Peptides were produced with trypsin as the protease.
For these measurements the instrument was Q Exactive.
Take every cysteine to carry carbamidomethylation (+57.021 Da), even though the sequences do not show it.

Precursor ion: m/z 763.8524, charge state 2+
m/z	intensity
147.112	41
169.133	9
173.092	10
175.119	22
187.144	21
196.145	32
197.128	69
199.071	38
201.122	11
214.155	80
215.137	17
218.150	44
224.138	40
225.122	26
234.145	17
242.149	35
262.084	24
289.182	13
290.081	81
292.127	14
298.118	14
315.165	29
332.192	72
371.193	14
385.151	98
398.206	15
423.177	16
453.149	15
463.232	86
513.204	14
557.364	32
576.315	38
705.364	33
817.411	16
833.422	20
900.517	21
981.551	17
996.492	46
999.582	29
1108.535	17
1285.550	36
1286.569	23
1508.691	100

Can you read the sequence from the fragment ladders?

The precursor ion (m/z 763.8524, charge 2+) has a neutral mass of 1525.690 Da.

From a start of water plus a proton (19.018), the y ions read from the C-terminal end:
y1 147.112: +128.094 = K
y2 218.150: +71.038 = A
y3 332.192: +114.042 = N
y4 463.232: +131.040 = M
y5 576.315: +113.083 = L/I
y6 705.364: +129.049 = E
y7 833.422: +128.058 = Q
y8 996.492: +163.070 = Y
y10 1285.550: +289.058 = a gap that may be C(+57.02) + E (this step gives no order)
What is left from the last y ion to MH+: 241.15 = a gap that may be L/I + Q (this step gives no order)

Result: [241.15][289.058]YQELMNAK, incomplete where a mass is shown. I and L are not distinguished.

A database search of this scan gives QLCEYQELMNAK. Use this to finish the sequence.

- QL: calculated 241.143, observed 241.15
- C[+57.0215]E: calculated 289.073, observed 289.058
Total: 1525.691 Da calculated, 1525.690 Da from the precursor.

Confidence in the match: 99%
Ions assigned:
- 147.112: y1
- 201.122: y2-17
- 214.155: a2
- 218.150: y2
- 224.138: b2-18
- 225.122: b2-17
- 242.149: b2
- 262.084: internal CE-28
- 290.081: internal CE
- 292.127: internal YQ
- 315.165: y3-17
- 332.192: y3
- 371.193: internal QEL
- 385.151: b3-17
- 463.232: y4
- 513.204: b4-18
- 576.315: y5
- 705.364: y6
- 833.422: y7
- 996.492: y8
- 1285.550: y10